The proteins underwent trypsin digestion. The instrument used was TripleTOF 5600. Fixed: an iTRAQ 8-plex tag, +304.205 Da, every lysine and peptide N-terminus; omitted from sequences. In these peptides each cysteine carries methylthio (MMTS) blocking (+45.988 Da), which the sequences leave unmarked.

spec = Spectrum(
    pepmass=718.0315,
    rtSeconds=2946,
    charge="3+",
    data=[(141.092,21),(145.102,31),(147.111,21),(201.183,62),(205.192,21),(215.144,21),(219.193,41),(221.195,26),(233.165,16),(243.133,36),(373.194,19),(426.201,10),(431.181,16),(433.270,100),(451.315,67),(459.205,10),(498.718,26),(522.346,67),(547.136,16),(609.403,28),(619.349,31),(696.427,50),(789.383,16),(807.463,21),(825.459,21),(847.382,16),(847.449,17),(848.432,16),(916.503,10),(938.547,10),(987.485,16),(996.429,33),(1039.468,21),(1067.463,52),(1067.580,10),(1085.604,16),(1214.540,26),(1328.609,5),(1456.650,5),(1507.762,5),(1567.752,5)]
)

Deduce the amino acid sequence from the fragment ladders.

Precursor record: m/z 718.0315 | charge 3+ | neutral mass 2151.073 Da.

The y ladder begins at 19.018 (water plus a proton) and is read from the C-terminus:
y1 451.315: +432.297 = K(+304.21)
y2 522.346: +71.031 = A
y4 696.427: +174.081 = tentatively S + S
y5 825.459: +129.032 = E
y6 938.547: +113.088 = L/I
y7 1085.604: +147.057 = F
MH+ exceeds the last y ion by 1066.48, corresponding to a gap, not read here

The b-ion series, read from the N-terminus, with a start of 1.007 (one proton):
b1 433.270: +432.263 = Q with the terminal +304.21
b2 619.349: +186.079 = W
b4 847.449: +228.100 = possibly D + L/I, or E + V, or M + P, or N + N (order not shown)
b5 996.429: +148.980 = C(+45.99)
b6 1067.463: +71.034 = A
b7 1214.540: +147.077 = F
b9 1456.650: +242.110 = possibly E + L/I, or N + Q (order not shown)

What the steps support is QW[228.100 Da]CAFLE[174.081 Da]AK; they leave the rest open. Leu and Ile weigh the same, so both are written L.

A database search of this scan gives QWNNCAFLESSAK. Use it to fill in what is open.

228.100 Da is NN, whose residues add up to 228.086.
174.081 Da is SS, whose residues add up to 174.064.
Its calculated mass is 2151.070 Da, and the precursor gives 2151.073.

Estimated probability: 99%
Fragment assignments:
b1: 433.270
y1: 451.315
y2: 522.346
b6: 1067.463
y4: 696.427
internal LE: 243.133
b5: 996.429
b2: 619.349
b7: 1214.540
y5-H2O: 807.463
y5: 825.459
a6: 1039.468
b4: 847.449
y7: 1085.604
y6: 938.547
b9: 1456.650